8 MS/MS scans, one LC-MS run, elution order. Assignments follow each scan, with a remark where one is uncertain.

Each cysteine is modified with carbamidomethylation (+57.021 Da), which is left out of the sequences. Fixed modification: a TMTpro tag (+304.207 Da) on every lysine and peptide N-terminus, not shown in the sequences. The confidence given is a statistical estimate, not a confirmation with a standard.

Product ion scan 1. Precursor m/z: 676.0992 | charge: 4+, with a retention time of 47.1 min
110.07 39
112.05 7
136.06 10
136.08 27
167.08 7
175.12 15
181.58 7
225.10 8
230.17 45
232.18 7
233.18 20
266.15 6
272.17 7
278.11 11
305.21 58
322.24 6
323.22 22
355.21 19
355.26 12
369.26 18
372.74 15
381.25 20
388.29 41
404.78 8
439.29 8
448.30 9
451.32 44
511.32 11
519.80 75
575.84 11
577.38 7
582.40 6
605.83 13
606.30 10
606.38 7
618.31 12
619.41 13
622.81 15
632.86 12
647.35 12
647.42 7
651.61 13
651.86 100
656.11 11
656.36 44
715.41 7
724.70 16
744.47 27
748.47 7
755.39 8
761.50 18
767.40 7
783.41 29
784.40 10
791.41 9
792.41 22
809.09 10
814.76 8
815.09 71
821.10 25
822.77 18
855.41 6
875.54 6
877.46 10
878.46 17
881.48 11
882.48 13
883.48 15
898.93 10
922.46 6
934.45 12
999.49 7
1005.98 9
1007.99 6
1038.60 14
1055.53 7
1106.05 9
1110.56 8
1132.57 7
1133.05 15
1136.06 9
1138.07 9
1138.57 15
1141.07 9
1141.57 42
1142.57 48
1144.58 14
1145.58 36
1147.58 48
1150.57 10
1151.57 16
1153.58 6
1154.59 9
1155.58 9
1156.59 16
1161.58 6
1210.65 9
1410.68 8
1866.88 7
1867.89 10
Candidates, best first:
* KAS[Phospho]GSENEGDYNPGRK (50%)
* KASGS[Phospho]ENEGDYNPGRK (45%)
Fragment annotation for the leading candidate: y1 at 451.32; y4 at 761.50; y4 2+ at 381.25; y5 at 875.54; y6 at 1038.60; y6 2+ at 519.80; y8 at 1210.65; y8 2+ at 605.83; b1 2+ at 369.26; b2 2+ at 404.78; y3-NH3 at 647.42; y4-NH3 at 744.47; y4-NH3 2+ at 372.74; y13-NH3 2+ at 855.41; y15-H3PO4 at 1866.88; b3-H3PO4 2+ at 439.29; b5-H3PO4 2+ at 511.32; b6-H3PO4 2+ at 575.84; b7-H3PO4 2+ at 632.86; b10-H3PO4 2+ at 783.41; precursor-H3PO4 4+ at 651.61; immonium Y at 136.08; whole tag at 305.21; y15-H3PO4 iso1 at 1867.89

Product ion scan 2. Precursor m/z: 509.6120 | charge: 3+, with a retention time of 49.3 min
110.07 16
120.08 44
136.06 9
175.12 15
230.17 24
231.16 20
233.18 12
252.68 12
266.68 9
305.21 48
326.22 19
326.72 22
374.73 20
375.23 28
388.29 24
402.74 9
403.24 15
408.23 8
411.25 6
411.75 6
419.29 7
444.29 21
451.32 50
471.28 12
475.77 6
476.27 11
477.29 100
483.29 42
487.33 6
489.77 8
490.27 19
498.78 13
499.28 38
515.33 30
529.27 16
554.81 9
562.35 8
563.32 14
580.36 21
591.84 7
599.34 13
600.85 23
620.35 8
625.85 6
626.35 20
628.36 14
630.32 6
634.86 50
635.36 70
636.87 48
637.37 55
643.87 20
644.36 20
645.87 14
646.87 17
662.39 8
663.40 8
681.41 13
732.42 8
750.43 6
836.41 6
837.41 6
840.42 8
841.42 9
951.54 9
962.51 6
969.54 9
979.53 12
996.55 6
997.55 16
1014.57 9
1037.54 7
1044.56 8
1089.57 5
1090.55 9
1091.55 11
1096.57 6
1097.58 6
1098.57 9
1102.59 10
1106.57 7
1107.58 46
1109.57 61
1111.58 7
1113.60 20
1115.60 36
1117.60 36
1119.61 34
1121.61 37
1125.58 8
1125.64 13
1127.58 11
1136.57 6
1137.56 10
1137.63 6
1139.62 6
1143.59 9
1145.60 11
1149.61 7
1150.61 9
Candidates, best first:
* RAFS[Phospho]TEK (90%)
Fragment annotation: y1 at 451.32; y2 at 580.36; y3 at 681.41; b1 2+ at 231.16; b2 2+ at 266.68; y2-H2O at 562.35; y3-H2O at 663.40; y4-H3PO4 at 750.43; b2-NH3 at 515.33; b3-NH3 at 662.39; b4-H3PO4 2+ at 374.73; b6-H3PO4 2+ at 489.77; immonium F at 120.08; whole tag at 305.21

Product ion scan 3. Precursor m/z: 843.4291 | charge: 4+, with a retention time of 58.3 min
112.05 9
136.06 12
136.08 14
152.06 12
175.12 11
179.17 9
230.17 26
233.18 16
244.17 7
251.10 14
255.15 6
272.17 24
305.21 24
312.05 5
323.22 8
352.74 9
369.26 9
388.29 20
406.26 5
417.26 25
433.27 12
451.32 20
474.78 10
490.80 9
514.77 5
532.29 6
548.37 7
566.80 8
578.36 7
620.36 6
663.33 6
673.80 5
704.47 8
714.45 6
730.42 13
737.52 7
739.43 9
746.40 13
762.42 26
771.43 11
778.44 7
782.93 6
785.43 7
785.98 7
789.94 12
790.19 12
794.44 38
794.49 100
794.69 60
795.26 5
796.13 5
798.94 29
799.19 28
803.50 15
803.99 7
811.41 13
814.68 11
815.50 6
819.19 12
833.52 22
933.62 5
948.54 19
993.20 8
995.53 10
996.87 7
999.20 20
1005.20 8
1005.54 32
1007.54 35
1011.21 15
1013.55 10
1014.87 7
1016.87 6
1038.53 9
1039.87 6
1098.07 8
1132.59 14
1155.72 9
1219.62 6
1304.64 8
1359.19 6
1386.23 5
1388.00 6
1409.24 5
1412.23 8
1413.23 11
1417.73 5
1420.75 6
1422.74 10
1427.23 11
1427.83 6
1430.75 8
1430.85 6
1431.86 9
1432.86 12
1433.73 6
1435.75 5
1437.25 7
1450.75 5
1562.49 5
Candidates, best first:
* KSSS[Phospho]ISEEKGDS[Phospho]DDEKPR (55%)
* KS[Phospho]SSISEEKGDS[Phospho]DDEKPR (20%)
* KSS[Phospho]SISEEKGDS[Phospho]DDEKPR (20%)
Fragment annotation for the leading candidate: y1 at 175.12; y2 at 272.17; y3 at 704.47; y3 2+ at 352.74; y4 at 833.52; y4 2+ at 417.26; y5 at 948.54; y5 2+ at 474.78; y6 2+ at 532.29; b1 at 737.52; b1 2+ at 369.26; b10 2+ at 1013.55; y2-NH3 at 255.15; y4-H2O at 815.50; y7-H3PO4 at 1132.59; y7-H3PO4 2+ at 566.80; y9-H3PO4 at 1304.64; y14-H3PO4 2+ at 1098.07; b4-H3PO4 2+ at 490.80; whole tag at 305.21

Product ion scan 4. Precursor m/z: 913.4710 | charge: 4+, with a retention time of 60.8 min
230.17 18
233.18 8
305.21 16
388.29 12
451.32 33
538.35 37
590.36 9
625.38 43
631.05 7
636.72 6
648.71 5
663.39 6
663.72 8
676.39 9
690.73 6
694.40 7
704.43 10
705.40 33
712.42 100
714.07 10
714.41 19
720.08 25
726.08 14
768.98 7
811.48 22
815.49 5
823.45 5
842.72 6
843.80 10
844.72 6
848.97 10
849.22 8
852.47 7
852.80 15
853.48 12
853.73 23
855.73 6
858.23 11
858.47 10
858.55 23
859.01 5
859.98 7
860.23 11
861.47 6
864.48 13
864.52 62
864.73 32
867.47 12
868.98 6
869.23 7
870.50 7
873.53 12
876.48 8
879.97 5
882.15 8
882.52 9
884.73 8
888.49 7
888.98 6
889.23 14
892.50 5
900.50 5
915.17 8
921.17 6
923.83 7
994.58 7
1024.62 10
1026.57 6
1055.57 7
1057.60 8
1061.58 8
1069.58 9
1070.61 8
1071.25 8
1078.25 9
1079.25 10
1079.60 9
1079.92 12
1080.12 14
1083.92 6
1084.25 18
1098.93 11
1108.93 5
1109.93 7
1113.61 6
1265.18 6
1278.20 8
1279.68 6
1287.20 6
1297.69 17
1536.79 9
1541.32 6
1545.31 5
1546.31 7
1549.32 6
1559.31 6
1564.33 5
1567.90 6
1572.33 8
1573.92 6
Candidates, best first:
* ERPVQS[Phospho]LKTSRDTS[Phospho]PSSGSAVSSSK (40%)
* ERPVQSLKT[Phospho]SRDTS[Phospho]PSSGSAVSSSK (30%)
* ERPVQSLKTS[Phospho]RDTS[Phospho]PSSGSAVSSSK (10%)
* another sequence or form (20%)
Fragment annotation for the leading candidate: y1 at 451.32; y2 at 538.35; y3 at 625.38; y4 at 712.42; y5 at 811.48; y6 at 882.52; y8 at 1026.57; y9 at 1113.61; y11 at 1297.69; b2 at 590.36; y4-H2O at 694.40; y11-H2O at 1279.68; b9-H3PO4 2+ at 815.49; b10-H3PO4 2+ at 859.01; b12-H3PO4 2+ at 994.58; precursor-H3PO4 4+ at 888.98; whole tag at 305.21; precursor-H3PO4 4+ iso1 at 889.23

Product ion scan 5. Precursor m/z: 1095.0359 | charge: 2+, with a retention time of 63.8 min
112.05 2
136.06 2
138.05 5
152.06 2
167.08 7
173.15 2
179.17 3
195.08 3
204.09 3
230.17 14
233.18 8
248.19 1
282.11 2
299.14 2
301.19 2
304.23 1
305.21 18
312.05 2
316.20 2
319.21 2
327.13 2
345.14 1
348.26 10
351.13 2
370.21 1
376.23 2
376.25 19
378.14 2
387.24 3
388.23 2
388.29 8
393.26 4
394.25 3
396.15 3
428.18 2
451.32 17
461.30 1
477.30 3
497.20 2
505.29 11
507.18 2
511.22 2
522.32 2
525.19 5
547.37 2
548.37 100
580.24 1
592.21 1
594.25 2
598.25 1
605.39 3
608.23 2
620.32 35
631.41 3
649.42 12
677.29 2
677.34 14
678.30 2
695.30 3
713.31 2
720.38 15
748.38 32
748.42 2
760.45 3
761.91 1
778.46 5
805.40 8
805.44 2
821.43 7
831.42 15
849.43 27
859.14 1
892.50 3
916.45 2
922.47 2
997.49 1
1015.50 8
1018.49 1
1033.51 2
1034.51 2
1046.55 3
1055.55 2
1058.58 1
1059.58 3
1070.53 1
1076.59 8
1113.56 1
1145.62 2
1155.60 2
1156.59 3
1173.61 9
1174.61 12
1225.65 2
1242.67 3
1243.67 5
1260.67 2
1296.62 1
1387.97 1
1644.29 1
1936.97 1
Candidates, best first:
* AEDGATPS[Phospho]PSNETPK (90%)
* AEDGAT[Phospho]PSPSNETPK (5%)
Fragment annotation for the leading candidate: y1 at 451.32; y2 at 548.37; y3 at 649.42; y4 at 778.46; y5 at 892.50; y7 at 1076.59; b1 at 376.25; b2 at 505.29; b3 at 620.32; b4 at 677.34; b5 at 748.38; b6 at 849.43; y3-H2O at 631.41; y4-H2O at 760.45; y7-H2O at 1058.58; y8-H3PO4 at 1145.62; y9-H3PO4 at 1242.67; b6-H2O at 831.42; b8-H3PO4 at 1015.50; a1 at 348.26; a2 at 477.30; a5 at 720.38; a6 at 821.43; int(PSN) at 299.14; int(NET-H2O) at 327.13; int(NET) at 345.14; int(PSNE) at 428.18; whole tag at 305.21

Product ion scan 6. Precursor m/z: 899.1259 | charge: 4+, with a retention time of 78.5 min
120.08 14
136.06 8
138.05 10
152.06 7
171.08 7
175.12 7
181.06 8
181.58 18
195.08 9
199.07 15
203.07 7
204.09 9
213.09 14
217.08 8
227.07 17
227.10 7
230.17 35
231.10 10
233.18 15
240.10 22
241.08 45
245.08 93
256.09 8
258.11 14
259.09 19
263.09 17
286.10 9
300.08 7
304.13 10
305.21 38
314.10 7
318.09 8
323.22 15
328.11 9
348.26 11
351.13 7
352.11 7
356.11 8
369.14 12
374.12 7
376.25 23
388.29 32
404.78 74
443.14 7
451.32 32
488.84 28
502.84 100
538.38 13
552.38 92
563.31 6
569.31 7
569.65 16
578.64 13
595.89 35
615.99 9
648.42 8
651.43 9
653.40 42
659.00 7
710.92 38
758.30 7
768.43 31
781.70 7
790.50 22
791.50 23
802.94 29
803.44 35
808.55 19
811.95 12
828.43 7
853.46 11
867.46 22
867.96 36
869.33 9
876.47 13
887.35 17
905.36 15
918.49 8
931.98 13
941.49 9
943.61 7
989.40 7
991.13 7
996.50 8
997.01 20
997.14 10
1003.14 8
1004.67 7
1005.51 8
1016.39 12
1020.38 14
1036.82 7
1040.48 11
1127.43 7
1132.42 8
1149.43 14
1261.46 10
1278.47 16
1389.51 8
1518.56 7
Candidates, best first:
* AKPVVSDDDS[Phospho]EEEQEEDRSGS[Phospho]GSEED (40%)
* AKPVVSDDDS[Phospho]EEEQEEDRS[Phospho]GSGSEED (30%)
* AKPVVSDDDS[Phospho]EEEQEEDRSGSGS[Phospho]EED (25%)
Fragment annotation for the leading candidate: y2 at 263.09; b1 at 376.25; b2 at 808.55; b2 2+ at 404.78; b4 at 1004.67; b4 2+ at 502.84; b5 2+ at 552.38; b6 2+ at 595.89; b7 2+ at 653.40; b8 2+ at 710.92; b9 2+ at 768.43; y2-H2O at 245.08; y3-H2O at 374.12; y9-H3PO4 at 905.36; y10-H3PO4 at 1020.38; y11-H3PO4 at 1149.43; y12-H3PO4 at 1278.47; b10-H3PO4 2+ at 802.94; b11-H3PO4 2+ at 867.46; b12-H3PO4 2+ at 931.98; b13-H3PO4 2+ at 996.50; a1 at 348.26; int(SE-H2O) at 199.07; int(SD) at 203.07; int(SE) at 217.08; int(EE-CO) at 231.10; int(EQ-H2O) at 240.10; int(EE-H2O) at 241.08; int(EQ) at 258.11; int(EE) at 259.09; int(SDD-H2O) at 300.08; int(SDD) at 318.09; whole tag at 305.21; b10-H3PO4 2+ iso1 at 803.44; b11-H3PO4 2+ iso1 at 867.96

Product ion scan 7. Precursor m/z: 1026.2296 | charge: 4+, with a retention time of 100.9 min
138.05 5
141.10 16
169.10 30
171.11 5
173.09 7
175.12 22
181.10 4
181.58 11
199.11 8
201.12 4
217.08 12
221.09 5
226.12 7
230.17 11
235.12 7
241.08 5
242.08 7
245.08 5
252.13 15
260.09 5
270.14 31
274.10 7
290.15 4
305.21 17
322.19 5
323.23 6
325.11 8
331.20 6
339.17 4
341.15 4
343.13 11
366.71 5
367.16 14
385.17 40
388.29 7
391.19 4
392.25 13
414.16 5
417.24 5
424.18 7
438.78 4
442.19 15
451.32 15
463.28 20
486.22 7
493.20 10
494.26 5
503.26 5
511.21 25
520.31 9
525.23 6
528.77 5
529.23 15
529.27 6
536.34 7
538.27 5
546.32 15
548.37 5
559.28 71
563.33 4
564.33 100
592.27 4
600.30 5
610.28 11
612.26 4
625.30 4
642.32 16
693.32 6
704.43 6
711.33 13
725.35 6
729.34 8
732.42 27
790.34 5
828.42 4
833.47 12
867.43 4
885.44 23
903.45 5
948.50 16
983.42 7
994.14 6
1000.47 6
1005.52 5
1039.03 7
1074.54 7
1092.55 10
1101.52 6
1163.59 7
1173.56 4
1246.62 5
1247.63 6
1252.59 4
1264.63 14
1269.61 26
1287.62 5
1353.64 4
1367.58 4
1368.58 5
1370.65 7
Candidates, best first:
* SATPATDGSATPATDGSVTPATDGSITPATDGSVT[Phospho]PATDR (98%)
Fragment annotation: y1 at 175.12; y2 at 290.15; y3 at 391.19; y5 at 559.28; y9 at 983.42; y13 at 1367.58; b1 at 392.25; b2 at 463.28; b3 at 564.33; b5 at 732.42; b6 at 833.47; b7 at 948.50; b8 at 1005.52; b9 at 1092.55; b10 at 1163.59; b11 at 1264.63; y6-H3PO4 at 642.32; y8-H3PO4 at 828.42; y9-H3PO4 at 885.44; y10-H3PO4 at 1000.47; y11-H3PO4 at 1101.52; y13-H3PO4 at 1269.61; y14-H3PO4 at 1370.65; b3-H2O at 546.32; b9-H2O at 1074.54; b11-H2O at 1246.62; a3 at 536.34; a5 at 704.43; int(PA-CO) at 141.10; int(PA) at 169.10; int(TP-CO) at 171.11; int(AT) at 173.09; int(TP-H2O) at 181.10; int(TP) at 199.11; int(VT) at 201.12; int(TD) at 217.08; int(DGS-H2O) at 242.08; int(ATP-H2O) at 252.13; int(DGS) at 260.09; int(ATP) at 270.14; int(TDG) at 274.10; int(PATD) at 385.17; int(PATDG) at 442.19; int(PATDGS) at 529.23; whole tag at 305.21; b11-H2O iso1 at 1247.63; y13 iso1 at 1368.58

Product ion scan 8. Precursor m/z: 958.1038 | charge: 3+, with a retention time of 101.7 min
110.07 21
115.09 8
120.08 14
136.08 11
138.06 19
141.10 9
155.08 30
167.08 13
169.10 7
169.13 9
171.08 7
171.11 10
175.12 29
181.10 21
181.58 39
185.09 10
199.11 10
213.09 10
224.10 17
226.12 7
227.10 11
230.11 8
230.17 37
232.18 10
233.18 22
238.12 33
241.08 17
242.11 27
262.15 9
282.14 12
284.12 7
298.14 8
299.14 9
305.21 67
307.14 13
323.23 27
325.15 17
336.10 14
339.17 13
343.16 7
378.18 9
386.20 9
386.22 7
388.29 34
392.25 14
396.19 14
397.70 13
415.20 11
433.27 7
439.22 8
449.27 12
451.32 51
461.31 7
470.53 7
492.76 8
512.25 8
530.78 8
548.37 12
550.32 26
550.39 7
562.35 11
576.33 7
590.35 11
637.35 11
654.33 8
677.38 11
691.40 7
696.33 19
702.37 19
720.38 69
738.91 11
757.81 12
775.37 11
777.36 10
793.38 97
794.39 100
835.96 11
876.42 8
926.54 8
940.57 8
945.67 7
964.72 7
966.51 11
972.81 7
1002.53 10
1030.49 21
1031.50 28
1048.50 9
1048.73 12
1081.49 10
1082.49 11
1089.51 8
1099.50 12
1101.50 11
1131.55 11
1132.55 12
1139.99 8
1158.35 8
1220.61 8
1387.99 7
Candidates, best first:
* SGTST[Phospho]PTTPGSTAIT[Phospho]PGTPPSYSSR (25%)
* SGTST[Phospho]PTT[Phospho]PGSTAITPGTPPSYSSR (25%)
* SGTST[Phospho]PTTPGSTAITPGT[Phospho]PPSYSSR (25%)
* SGTST[Phospho]PT[Phospho]TPGSTAITPGTPPSYSSR (5%)
* another sequence or form (20%)
Fragment annotation for the leading candidate: y1 at 175.12; y2 at 262.15; y4 at 512.25; y6 at 696.33; y7 at 793.38; y10 at 1048.50; b1 at 392.25; b2 at 449.27; b3 at 550.32; b4 at 637.35; y7-H2O at 775.37; y8-H2O at 876.42; y10-H2O at 1030.49; y11-H3PO4 at 1131.55; b5-H3PO4 at 720.38; b8-H2O at 1099.50; int(PGS-H2O) at 224.10; int(PGS) at 242.11; int(PPS) at 282.14; int(T[Phospho]PG) at 336.10; int(TPGS) at 343.16; immonium Y at 136.08; whole tag at 305.21; y7 iso1 at 794.39; y11-H3PO4 iso1 at 1132.55

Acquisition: The origin of the sample is Homo sapiens. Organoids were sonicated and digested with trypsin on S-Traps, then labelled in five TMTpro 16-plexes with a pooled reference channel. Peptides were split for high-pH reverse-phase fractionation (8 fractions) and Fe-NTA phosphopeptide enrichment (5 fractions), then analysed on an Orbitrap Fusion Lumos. Sample conditions: material: cortical organoids. The protease here was trypsin. Note that the data were acquired on Orbitrap Fusion Lumos with HCD fragmentation.